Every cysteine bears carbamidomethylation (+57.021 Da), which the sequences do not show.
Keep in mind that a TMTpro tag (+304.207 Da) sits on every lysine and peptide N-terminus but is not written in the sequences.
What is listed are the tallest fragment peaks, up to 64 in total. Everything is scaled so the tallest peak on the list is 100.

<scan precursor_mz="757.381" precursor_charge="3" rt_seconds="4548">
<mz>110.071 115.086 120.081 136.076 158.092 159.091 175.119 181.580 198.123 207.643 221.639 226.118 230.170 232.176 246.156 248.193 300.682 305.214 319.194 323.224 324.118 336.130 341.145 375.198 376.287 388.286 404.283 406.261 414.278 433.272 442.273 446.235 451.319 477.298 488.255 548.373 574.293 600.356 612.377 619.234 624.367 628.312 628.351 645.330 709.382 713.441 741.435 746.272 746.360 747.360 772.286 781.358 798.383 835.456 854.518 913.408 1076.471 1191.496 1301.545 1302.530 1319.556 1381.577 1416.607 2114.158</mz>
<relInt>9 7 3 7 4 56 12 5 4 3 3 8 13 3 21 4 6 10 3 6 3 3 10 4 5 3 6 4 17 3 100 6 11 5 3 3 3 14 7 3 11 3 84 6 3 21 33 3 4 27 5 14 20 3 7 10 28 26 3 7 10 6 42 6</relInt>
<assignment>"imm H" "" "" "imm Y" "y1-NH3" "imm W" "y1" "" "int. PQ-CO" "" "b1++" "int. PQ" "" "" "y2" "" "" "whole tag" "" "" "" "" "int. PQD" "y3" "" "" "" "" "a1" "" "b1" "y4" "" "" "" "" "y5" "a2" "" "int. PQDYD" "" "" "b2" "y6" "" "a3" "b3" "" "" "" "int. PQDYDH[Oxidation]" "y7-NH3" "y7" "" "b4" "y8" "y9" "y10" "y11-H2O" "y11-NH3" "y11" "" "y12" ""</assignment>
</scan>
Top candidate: HWILPQDYDH[Oxidation]AQAEAR
Match probability: 90%
Other contenders: n/a
PTMs: oxidation on H10 | Formula: C95[13C]7H149N27[15N]2O30 | Bond coverage: 15 of 15 | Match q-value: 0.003 | Stretches of unproven order: none

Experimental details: Species: Mus musculus. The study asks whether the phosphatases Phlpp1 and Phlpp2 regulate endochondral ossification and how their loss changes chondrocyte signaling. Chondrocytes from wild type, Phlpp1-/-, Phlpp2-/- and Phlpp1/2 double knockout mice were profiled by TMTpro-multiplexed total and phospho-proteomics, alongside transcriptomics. Conditions of this sample: material: chondrocytes; extract: total protein (unenriched); fraction: 04. Proteins were cut into peptides with trypsin. Instrument for these spectra: Orbitrap Fusion Lumos.